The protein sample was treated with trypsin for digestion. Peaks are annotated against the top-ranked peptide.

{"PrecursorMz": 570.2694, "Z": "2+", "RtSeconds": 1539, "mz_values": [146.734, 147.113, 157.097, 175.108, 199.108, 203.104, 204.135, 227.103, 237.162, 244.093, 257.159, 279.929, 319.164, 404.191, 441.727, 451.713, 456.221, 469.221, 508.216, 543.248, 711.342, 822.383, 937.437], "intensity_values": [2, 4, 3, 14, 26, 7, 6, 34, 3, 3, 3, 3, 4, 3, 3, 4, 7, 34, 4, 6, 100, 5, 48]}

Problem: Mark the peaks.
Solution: 147.113 -> y1+ +K; 204.135 -> y2+ +G; 319.164 -> y3+ +D; 456.221 -> y4+ +H; 543.248 -> y5+ +S; 711.342 -> y7+ +PA; 937.437 -> y9+ +PE; 469.221 -> y9++; 203.104 -> b2+ +TT; 822.383 -> y8-H2O+; 175.108 -> a2+; 199.108 -> internal TP; 227.103 -> internal PE; 508.216 -> internal PASHD

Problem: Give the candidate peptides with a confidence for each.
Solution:
1. TTPEPASHDGK (0.99)

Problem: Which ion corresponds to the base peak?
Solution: What appears at m/z 711.342 is y7+, namely the last 7 residues (PASHDGK), charge 1+.